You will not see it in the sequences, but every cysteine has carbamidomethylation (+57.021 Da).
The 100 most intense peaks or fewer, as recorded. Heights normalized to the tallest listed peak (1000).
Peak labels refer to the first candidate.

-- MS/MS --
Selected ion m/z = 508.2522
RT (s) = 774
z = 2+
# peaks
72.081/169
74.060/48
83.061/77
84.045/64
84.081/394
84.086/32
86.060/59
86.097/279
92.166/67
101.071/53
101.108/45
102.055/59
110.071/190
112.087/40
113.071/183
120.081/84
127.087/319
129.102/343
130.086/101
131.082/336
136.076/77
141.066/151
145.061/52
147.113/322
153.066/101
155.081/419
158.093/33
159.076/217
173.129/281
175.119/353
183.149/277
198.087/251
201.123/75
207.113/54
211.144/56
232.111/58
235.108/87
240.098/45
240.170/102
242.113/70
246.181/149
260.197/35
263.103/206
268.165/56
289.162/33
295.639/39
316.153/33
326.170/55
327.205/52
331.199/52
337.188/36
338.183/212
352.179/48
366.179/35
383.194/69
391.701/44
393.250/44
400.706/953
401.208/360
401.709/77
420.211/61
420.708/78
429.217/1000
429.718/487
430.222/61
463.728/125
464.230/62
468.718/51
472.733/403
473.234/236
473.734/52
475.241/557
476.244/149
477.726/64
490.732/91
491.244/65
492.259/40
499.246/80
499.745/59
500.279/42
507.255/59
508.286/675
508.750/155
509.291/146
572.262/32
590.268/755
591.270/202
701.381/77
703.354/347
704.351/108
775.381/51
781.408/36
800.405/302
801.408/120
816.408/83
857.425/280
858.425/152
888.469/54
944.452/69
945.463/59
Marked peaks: 175.119 y1 +R, 338.183 y2 +Y, 475.241 y3 +H, 590.268 y4 +D, 295.639 y4++, 703.354 y5 +I, 352.179 y5++, 800.405 y6 +P, 400.706 y6++, 857.425 y7 +G, 429.217 y7++, 944.452 y8 +S, 472.733 y8++, 159.076 b2 +AS, 158.093 y1-NH3, 572.262 y4-H2O, 391.701 y6-H2O++, 420.211 y7-H2O++, 420.708 y7-NH3++, 463.728 y8-H2O++, 141.066 b2-H2O, 198.087 b3-H2O, 131.082 a2, 499.246 precursor-H2O++, 127.087 GP-CO internal, 145.061 SG internal, 155.081 GP internal, 183.149 PI-CO internal, 211.144 PI internal, 242.113 SGP internal, 268.165 GPI internal, 326.170 PID internal, 366.179 IDH internal, 383.194 GPID internal, 86.097 immonium L/I, 110.071 immonium H, 112.087 immonium R-NH3, 136.076 immonium Y, 401.208 y6++ isotope, 401.709 y6++ 2nd isotope, 429.718 y7++ isotope, 430.222 y7++ 2nd isotope, 464.230 y8-H2O++ isotope, 473.234 y8++ isotope, 473.734 y8++ 2nd isotope, 476.244 y3 isotope, 499.745 precursor-H2O++ isotope, 591.270 y4 isotope, 801.408 y6 isotope, 858.425 y7 isotope, 945.463 y8 isotope
Sequence: ASGPIDHYR
Estimated confidence: 0.99
Competing matches: n/a
Molecular formula: C44H66N14O14
Precursor error: +1.5 ppm
Backbone bonds with an ion: 8 of 8
Organism: Mus musculus
Neutral mass: 1014.490 Da
Residues the ladder does not order: none

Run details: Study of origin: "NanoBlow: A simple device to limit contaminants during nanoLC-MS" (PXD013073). Biological source: Mus musculus. The sample: material: brain tryptic digest; dose: 500 ng peptide injected. Proteolysis: trypsin. The instrument in this experiment was Q Exactive; ions were fragmented by HCD.